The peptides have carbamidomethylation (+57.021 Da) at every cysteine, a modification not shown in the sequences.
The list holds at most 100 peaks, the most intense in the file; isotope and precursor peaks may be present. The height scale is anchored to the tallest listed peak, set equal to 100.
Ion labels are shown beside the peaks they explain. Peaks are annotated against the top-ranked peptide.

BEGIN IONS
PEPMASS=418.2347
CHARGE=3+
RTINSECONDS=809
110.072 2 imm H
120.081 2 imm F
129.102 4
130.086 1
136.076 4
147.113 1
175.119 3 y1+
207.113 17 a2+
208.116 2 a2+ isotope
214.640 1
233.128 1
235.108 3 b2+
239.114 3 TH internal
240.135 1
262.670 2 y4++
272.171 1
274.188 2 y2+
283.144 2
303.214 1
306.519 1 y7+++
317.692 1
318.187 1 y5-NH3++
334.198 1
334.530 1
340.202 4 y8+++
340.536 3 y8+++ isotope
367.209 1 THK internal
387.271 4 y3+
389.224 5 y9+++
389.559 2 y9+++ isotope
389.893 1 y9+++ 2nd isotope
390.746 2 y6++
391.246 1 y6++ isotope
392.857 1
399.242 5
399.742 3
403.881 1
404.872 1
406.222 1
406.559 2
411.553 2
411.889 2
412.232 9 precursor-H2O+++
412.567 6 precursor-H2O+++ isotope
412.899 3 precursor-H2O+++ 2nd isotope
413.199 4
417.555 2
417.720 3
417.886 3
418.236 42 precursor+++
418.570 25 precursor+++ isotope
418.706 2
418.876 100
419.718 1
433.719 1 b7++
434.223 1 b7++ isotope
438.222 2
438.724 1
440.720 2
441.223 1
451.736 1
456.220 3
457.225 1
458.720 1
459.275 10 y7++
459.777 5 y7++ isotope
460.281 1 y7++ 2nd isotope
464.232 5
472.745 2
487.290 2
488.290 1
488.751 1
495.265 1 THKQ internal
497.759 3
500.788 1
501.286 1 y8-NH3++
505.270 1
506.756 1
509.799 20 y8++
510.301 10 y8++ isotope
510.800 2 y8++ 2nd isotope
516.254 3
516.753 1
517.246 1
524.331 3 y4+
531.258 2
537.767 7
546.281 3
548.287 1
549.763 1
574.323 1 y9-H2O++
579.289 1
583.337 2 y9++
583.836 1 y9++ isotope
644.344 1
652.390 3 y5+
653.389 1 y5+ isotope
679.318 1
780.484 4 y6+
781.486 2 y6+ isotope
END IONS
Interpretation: SFTHKQHLVR (0.99)
Modified residues: none
Chemical formula: C56H89N19O14
Precursor mass error: -1.1 ppm
Intensity explained: 51%

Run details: Sample conditions: run type: standard. Method used for fragmentation: HCD. Origin: chemical peptide synthesis.